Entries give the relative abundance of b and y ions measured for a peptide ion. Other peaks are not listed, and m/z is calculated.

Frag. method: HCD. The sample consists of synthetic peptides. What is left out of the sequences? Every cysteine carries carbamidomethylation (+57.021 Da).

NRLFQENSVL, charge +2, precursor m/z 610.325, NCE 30
132.1019,1898 "y1"|231.1703,2405 "y2"|271.1513,2025 "b2"|318.2024,127 "y3"|330.1848,886 "b5²⁺"|384.2354,1898 "b3"|394.7061,1140 "b6²⁺"|451.7276,1393 "b7²⁺"|495.2436,9116 "b8²⁺"|531.3038,5444 "b4"
544.7778,127 "b9²⁺"|659.3624,6074 "b5"|788.4050,5698 "b6"|902.4479,3418 "b7"|989.4799,10000 "b8"|1088.5483,2025 "b9"

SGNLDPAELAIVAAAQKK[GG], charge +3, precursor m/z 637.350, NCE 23
145.0608,500 "b2"|259.1037,2500 "b3"|261.1557,500 "y1"|330.1954,200 "y5²⁺"|365.7140,500 "y6²⁺"|372.1878,1600 "b4"|389.2507,400 "y2"|415.2481,700 "y7²⁺"|471.7902,300 "y8²⁺"|487.2147,2600 "b5"
517.3093,900 "y3"|588.3464,2200 "y4"|628.3721,100 "y11²⁺"|659.3835,3101 "y5"|663.8906,200 "y12²⁺"|712.4170,10000 "y13²⁺"|730.4206,3201 "y6"|769.9305,8398 "y14²⁺"|784.3472,300 "b8"|826.4725,3501 "y15²⁺"
829.4890,1600 "y7"|883.4940,900 "y16²⁺"|897.4312,300 "b9"|912.0047,300 "y17²⁺"|942.5731,500 "y8"|968.4683,1100 "b10"|1013.6102,200 "y9"|1081.5524,1000 "b11"|1180.6208,200 "b12"

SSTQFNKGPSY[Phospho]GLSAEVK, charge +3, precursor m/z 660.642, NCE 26
147.1128,400 "y1"|175.0713,800 "b2"|246.1812,800 "y2"|375.2238,200 "y3"|404.1776,300 "b4"|446.2609,300 "y4"|533.2930,900 "y5"|551.2460,300 "b5"|565.7601,1100 "y10²⁺"|594.2708,800 "y11²⁺"
646.3770,200 "y6"|658.3183,1000 "y12²⁺"|667.7743,200 "b12²⁺"|703.3985,1100 "y7"|715.3398,3301 "y13²⁺"|788.8740,10000 "y14²⁺"|850.4053,400 "b8"|852.9033,1300 "y15²⁺"|903.4271,2900 "y16²⁺"|946.4282,500 "y8"
946.9431,200 "y17²⁺"|947.4581,400 "b9"|1033.4602,300 "y9"|1034.4901,200 "b10"|1130.5129,300 "y10"|1187.5344,700 "y11"

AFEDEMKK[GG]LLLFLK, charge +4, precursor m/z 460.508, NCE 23
147.1128,900 "y1"|219.1128,3701 "b2"|260.1969,800 "y2"|260.6783,400 "y4²⁺"|317.2203,300 "y5²⁺"|348.1554,300 "b3"|407.2653,3601 "y3"|440.5603,1100 "b10³⁺"|459.6160,200 "y10³⁺"|463.1823,400 "b4"
478.2550,400 "b11³⁺"|494.8313,400 "y7²⁺"|497.9583,800 "y11³⁺"|520.3494,5400 "y4"|540.9725,4800 "y12³⁺"|558.8788,1000 "y8²⁺"|589.9953,10000 "y13³⁺"|592.2249,400 "b5"|603.7948,400 "b9²⁺"|624.3990,1200 "y9²⁺"
633.4334,2700 "y5"|660.3369,400 "b10²⁺"|688.9203,900 "y10²⁺"|746.4338,3101 "y11²⁺"|810.9551,800 "y12²⁺"

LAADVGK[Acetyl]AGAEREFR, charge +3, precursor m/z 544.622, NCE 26
185.1284,1500 "b2"|256.1656,200 "b3"|322.1874,200 "y2"|371.1925,300 "b4"|468.2383,200 "y8²⁺"|470.2609,100 "b5"|553.2911,300 "y9²⁺"|581.8018,3401 "y10²⁺"|631.3360,2500 "y11²⁺"|688.8495,3000 "y12²⁺"
724.3680,10000 "y13²⁺"|759.8866,4099 "y14²⁺"

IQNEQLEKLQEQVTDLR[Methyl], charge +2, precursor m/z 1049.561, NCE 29
189.1346,1100 "y1"|242.1499,1000 "b2"|302.2187,10000 "y2"|356.1928,500 "b3"|417.2456,400 "y3"|485.2354,1700 "b4"|518.2933,1500 "y4"|613.2940,1000 "b5"|617.3617,500 "y5"|726.3781,1400 "b6"
745.4203,1801 "y6"|807.4465,1300 "y13²⁺"|855.4207,1400 "b7"|871.9678,1200 "y14²⁺"|874.4629,2500 "y7"|928.9893,5400 "y15²⁺"|983.5156,500 "b8"|993.0186,1300 "y16²⁺"|1002.5214,4700 "y8"|1096.5997,2600 "b9"
1115.6055,5698 "y9"|1224.6583,1100 "b10"|1243.7004,4399 "y10"|1353.7009,1000 "b11"|1372.7430,3601 "y11"|1485.8271,2100 "y12"|1580.8279,400 "b13"|1613.8857,1000 "y13"|1796.9025,4099 "b15"

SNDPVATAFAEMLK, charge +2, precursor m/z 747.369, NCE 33
147.1128,2900 "y1"|202.0822,6001 "b2"|260.1969,1600 "y2"|317.1092,6201 "b3"|391.2374,2400 "y3"|414.1619,1400 "b4"|491.2573,200 "y9²⁺"|513.2303,1000 "b5"|520.2800,1200 "y4"|584.2675,1200 "b6"
589.3179,4299 "y11²⁺"|591.3171,1899 "y5"|646.8314,200 "y12²⁺"|685.3151,300 "b7"|738.3855,3601 "y6"|756.3522,200 "b8"|809.4226,3899 "y7"|910.4703,7002 "y8"|981.5074,10000 "y9"|1080.5758,2600 "y10"
1177.6285,5298 "y11"|1292.6555,1300 "y12"